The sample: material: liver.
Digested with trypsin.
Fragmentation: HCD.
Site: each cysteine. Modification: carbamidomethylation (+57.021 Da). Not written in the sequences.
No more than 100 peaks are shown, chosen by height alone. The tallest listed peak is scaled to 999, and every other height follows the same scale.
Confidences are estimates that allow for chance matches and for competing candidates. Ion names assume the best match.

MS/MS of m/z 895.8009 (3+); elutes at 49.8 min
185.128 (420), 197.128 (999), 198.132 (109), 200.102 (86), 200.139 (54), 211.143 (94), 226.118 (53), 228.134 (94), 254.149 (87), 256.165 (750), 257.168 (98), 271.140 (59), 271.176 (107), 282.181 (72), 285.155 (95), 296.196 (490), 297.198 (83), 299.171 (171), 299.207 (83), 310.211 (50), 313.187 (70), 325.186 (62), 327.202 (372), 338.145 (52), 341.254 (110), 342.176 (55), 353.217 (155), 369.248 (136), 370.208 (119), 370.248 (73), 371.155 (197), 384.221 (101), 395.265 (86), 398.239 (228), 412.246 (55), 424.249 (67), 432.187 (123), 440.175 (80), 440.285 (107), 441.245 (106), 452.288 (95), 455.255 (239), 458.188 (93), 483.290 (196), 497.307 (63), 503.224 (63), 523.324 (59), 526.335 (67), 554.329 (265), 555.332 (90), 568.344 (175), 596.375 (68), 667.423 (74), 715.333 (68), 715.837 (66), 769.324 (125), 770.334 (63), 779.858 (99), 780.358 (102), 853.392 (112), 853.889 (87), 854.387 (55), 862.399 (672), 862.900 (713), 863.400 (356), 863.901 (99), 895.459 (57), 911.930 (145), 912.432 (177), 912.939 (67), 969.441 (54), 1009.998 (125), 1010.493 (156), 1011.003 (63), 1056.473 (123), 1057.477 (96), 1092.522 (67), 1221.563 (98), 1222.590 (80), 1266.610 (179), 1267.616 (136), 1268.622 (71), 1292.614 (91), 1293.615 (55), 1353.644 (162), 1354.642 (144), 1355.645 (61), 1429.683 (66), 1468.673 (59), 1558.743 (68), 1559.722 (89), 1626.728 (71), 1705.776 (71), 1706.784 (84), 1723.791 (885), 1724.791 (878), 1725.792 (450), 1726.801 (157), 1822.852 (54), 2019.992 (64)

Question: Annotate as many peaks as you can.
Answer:
| m/z | ion |
|---|---|
| 1723.791 | y16+ |
| 1724.791 | y16+ iso1 |
| 256.165 | b3+ |
| 862.900 | y16++ iso1 |
| 862.399 | y16++ |
| 296.196 | int(VPV) |
| 1725.792 | y16+ iso2 |
| 185.128 | b2+ |
| 327.202 | int(AIAA) |
| 863.400 | y16++ iso2 |
| 371.155 | int(PGTD) |
| 1266.610 | y11+ |
| 912.432 | y17++ iso1 |
| 568.344 | b7+ |
| 299.171 | int(AAGV) |
| 1353.644 | y12+ |
| 1726.801 | y16+ iso3 |
| 1010.493 | y19++ iso1 |
| 353.217 | int(GVPV) |
| 911.930 | y17++ |
| 1354.642 | y12+ iso1 |
| 1267.616 | y11+ iso1 |
| 369.248 | b4+ |
| 769.324 | y6+ |
| 1009.998 | y19++ |
| 432.187 | y3+ |
| 1056.473 | y9+ |
| 853.392 | y16-H2O++ |
| 341.254 | a4+ |
| 440.285 | b5+ |
| 863.901 | y16++ iso3 |
| 257.168 | b3+ iso1 |
| 1057.477 | y9+ iso1 |
| 228.134 | int(AGV) |
| 458.188 | int(PGTDS) |
| 853.889 | y16-H2O++ iso1 |
| 254.149 | int(GVP) |
| 395.265 | int(VPVV) |
| 200.102 | int(AAG) |
| 1706.784 | y16-H2O+ iso1 |
| 297.198 | int(VPV) iso1 |
| 370.248 | b4+ iso1 |
| 1705.776 | y16-H2O+ |
| 1626.728 | y15+ |
| 1268.622 | y11+ iso2 |
| 313.187 | int(IAAG) |
| 912.939 | y17++ iso2 |
| 503.224 | y4+ |
| 770.334 | y6+ iso1 |
| 1011.003 | y19++ iso2 |
| 325.186 | int(AGVP) |
| 1355.645 | y12+ iso2 |
| 1468.673 | y13+ |
| 854.387 | y16-H2O++ iso2 |
| 969.441 | y8+ |
| 1822.852 | y17+ |
| 338.145 | int(HEA) |

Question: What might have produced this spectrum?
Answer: AIAIAAGVPVVPGTDSPISSLHEAHEF, near certain

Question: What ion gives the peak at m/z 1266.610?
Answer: The ion y11+ gives the peak at m/z 1266.610; it corresponds to the last 11 residues (PISSLHEAHEF), charge 1+.